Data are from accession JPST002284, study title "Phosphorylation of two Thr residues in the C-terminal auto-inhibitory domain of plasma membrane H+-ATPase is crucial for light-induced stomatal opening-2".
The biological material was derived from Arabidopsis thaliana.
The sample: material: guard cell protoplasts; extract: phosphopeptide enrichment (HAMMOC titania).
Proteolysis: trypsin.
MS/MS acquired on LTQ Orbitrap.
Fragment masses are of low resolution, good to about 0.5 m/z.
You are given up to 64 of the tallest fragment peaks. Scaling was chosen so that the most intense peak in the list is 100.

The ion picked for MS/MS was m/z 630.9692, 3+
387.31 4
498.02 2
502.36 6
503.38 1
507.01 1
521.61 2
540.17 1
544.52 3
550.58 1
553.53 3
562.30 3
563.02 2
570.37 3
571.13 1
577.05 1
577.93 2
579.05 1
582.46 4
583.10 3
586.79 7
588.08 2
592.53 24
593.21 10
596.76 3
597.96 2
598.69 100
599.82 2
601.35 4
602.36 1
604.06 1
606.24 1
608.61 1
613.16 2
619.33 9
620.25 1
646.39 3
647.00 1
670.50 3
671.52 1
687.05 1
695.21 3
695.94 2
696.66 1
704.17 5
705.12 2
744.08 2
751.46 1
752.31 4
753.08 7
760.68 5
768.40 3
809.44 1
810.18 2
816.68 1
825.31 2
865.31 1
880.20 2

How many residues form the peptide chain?
16 residues long.

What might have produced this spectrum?
GSELDHIKNES[Phospho]VDLVR - 99%

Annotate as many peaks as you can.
[(598.69, "precursor-H3PO4+++"), (752.31, "b7"), (601.35, "y5"), (570.37, "y9++"), (670.50, "y6-H3PO4"), (768.40, "y6"), (596.76, "b11-H3PO4++"), (577.93, "y10-H3PO4++"), (671.52, "y6-H3PO4 13C"), (602.36, "y5 13C")]

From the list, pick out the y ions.
y5, y6 and y9.

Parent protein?
Plasma membrane ATPase (HA5, A0A1P8B2Y6), residues 46 to 61 (shared; other genes: 2).

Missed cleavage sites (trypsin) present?
1 (after K8).

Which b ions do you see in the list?
b7.